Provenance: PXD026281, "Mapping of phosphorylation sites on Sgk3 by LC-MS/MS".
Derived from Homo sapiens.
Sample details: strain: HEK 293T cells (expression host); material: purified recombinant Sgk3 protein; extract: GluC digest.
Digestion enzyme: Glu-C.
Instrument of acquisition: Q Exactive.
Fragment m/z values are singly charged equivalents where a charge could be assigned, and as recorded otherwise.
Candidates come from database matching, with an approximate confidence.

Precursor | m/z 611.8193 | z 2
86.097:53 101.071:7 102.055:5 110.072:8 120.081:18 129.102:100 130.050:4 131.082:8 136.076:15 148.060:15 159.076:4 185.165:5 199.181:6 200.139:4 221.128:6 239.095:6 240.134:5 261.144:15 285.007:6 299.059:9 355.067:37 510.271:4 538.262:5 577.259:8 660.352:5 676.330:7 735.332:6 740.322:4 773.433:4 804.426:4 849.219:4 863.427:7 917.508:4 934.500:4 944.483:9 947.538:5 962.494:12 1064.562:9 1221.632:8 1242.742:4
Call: SAKGDFEKVLE
Reliability: very high
Elemental formula: C54H87N13O19
Calculated mass: 1221.6241 Da
Mass error: -0.1 ppm
Intensity explained: 38%
Bond coverage: 5 of 10
Protein match: Peptidyl-prolyl cis-trans isomerase FKBP5 (FKBP5, Q13451)
Location: 369-379
Measured neutral mass: 1221.624 Da
Stretches of unproven order: S1-A2, K3-E7
Labelled peaks: 86.097 = Imm-L/I, 102.055 = Imm-E, 120.081 = Imm-F, 130.050 = y1-H2O, 131.082 = a2, 148.060 = y1, 159.076 = b2, 261.144 = y2, 735.332 = b7, 863.427 = b8, 934.500 = a9, 944.483 = b9-H2O, 962.494 = b9, 1064.562 = y9